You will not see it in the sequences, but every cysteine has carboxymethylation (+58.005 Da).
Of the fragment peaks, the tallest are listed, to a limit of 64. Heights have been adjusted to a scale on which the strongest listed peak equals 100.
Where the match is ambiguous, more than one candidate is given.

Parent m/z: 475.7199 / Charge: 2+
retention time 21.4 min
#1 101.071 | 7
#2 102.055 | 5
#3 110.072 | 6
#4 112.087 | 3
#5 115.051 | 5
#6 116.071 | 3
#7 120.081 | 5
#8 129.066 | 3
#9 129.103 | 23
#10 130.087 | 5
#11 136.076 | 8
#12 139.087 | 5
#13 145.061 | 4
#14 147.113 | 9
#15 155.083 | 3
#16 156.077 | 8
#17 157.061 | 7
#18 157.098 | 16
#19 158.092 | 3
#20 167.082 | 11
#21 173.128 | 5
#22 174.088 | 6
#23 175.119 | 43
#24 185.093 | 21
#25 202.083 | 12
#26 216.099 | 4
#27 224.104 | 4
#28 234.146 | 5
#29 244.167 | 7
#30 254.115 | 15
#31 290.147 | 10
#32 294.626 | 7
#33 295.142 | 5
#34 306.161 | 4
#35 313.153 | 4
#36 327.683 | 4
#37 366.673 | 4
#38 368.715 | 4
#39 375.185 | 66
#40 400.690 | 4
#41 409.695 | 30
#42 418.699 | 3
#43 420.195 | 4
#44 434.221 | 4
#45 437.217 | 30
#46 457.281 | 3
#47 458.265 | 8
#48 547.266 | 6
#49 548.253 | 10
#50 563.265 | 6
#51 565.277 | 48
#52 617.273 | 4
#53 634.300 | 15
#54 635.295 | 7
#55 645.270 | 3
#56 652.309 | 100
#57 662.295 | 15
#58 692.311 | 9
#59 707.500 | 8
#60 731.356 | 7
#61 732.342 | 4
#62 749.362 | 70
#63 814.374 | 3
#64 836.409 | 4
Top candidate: GGSPSQFDR 0.99
Mass error: -0.1 ppm
Share of listed intensity explained: 72%
Backbone bonds with an ion: 7 of 8
Precursor neutral mass: 949.425 Da
Residues the ladder does not order: none
Assignments: immonium Q = 101.071; immonium R-17 = 112.087; b2 = 115.051; immonium F = 120.081; int(GS) = 145.061; int(SP-28) = 157.098; y1-17 = 158.092; int(SP-18) = 167.082; a3 = 174.088; y1 = 175.119; int(SP) = 185.093; b3 = 202.083; int(SQ) = 216.099; y2 = 290.147; int(PSQ-18) = 295.142; int(PSQ) = 313.153; y6-17^2 = 366.673; y6^2 = 375.185; y7-18^2 = 409.695; y7^2 = 418.699; y3-17 = 420.195; y3 = 437.217; y4-18 = 547.266; y4-17 = 548.253; y4 = 565.277; y5-18 = 634.300; y5 = 652.309; y6-18 = 731.356; y6-17 = 732.342; y6 = 749.362

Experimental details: The specimen is from Mus musculus. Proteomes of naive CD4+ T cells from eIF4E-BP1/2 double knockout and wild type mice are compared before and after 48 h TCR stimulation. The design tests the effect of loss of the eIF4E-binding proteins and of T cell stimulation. Sample details: material: CD4+ T cells. Digestion was done with trypsin. Run on Orbitrap Fusion.